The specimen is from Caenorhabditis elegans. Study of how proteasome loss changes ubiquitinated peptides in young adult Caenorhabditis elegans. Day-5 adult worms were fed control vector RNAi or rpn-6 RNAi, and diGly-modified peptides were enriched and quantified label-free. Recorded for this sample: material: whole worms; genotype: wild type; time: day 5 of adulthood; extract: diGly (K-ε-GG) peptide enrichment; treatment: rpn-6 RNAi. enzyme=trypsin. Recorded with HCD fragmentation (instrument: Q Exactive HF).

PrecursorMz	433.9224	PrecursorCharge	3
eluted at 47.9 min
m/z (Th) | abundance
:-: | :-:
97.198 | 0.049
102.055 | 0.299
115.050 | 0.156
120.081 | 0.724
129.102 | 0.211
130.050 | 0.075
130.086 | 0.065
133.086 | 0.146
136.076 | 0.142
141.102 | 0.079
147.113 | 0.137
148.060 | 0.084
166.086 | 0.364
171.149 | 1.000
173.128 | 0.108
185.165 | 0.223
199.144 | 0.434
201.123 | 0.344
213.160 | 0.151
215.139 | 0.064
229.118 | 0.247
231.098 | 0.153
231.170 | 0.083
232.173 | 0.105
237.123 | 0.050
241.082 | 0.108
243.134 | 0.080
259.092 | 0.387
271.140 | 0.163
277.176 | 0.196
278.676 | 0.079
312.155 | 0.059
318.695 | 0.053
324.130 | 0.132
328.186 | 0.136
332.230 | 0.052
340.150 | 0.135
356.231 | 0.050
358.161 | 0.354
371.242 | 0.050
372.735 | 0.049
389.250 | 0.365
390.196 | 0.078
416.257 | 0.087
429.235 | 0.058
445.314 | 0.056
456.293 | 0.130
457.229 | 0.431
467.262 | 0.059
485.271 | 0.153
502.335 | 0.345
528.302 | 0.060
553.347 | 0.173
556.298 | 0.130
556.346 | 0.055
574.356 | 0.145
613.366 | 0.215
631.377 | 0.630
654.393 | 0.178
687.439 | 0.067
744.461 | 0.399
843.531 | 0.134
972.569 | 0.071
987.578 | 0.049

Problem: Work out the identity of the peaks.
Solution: 147.11 y1 +K | 389.25 y2 +K[GG] | 502.34 y3 +L | 631.38 y4 +E | 744.46 y5 +I | 372.74 y5++ | 843.53 y6 +V | 972.57 y7 +E | 199.14 b2 +VV | 328.19 b3 +E | 457.23 b4 +E | 556.30 b5 +V | 129.10 y1-H2O | 130.09 y1-NH3 | 371.24 y2-H2O | 613.37 y4-H2O | 171.15 a2 | 429.24 a4 | 528.30 a5 | 340.15 internal VEE-H2O | 358.16 internal VEE | 467.26 internal ELK[GG]-H2O | 485.27 internal ELK[GG] | 102.06 imm(E)

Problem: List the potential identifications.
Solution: VVEEVIELK[GG]K
Match probability: 0.99